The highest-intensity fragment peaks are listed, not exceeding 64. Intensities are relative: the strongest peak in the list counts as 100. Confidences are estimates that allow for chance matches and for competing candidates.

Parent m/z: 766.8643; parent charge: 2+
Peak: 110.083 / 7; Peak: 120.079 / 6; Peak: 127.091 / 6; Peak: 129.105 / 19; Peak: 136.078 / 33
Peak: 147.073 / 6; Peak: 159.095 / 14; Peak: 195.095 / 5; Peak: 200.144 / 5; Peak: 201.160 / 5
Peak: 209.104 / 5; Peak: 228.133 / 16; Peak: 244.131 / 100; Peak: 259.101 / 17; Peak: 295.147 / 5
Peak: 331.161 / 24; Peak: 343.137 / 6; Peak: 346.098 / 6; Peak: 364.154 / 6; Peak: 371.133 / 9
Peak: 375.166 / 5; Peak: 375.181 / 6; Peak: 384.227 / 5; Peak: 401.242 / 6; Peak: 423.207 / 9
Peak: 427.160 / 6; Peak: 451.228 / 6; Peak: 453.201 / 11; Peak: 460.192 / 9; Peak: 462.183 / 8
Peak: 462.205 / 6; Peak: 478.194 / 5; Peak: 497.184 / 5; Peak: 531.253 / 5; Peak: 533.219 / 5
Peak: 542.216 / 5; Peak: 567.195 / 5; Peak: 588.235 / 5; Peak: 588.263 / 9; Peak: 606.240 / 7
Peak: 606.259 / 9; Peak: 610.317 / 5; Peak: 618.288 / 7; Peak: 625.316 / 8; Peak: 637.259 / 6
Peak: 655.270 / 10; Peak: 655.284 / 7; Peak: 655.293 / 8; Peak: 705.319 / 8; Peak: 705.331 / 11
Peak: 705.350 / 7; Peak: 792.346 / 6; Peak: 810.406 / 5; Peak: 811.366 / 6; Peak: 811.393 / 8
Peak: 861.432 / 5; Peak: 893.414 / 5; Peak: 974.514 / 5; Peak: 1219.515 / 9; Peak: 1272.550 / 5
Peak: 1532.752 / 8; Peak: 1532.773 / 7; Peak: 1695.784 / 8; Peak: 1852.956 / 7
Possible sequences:
1) GNSWNLGVVQM[Oxidation]SPQ | near certain, 99%
Modified residues: oxidation on M11 | Formula: C65H101N19O22S | Calculated monoisotopic mass: 1531.7089 Da | Error: +3.3 ppm | Intensity explained: 35% | Bonds covered: 7 of 13 | Organism: Homo sapiens | Neutral mass: 1531.714 Da | Residues whose order the peaks leave open: G1-S3, W4-N5, L6-V8, P13-Q14
Fragment matches: y2 = 244.131, b3 = 259.101, y3 = 331.161, int NLGV = 384.227, y4-18 = 460.192, int VQM[Oxidation]S = 462.205, y4 = 478.194, y5-18 = 588.235, y5 = 606.259, b6-17 = 655.284, y6 = 705.319, b8-17 = 811.366, y9 = 974.514, b12-17 = 1272.550

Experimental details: Sample organism: Homo sapiens. Conditions of this sample: run type: fraction series; strain: IHW09090; material: HLA-homozygous B lymphoblastoid cells; medium: RPMI with 15% fetal bovine serum and sodium pyruvate; extract: HLA-DQ-bound peptides (SPVL3 antibody affinity eluate); fraction: RP-HPLC fraction 23. Sample preparation did not include digestion with a protease. MS instrument: TripleTOF 5600.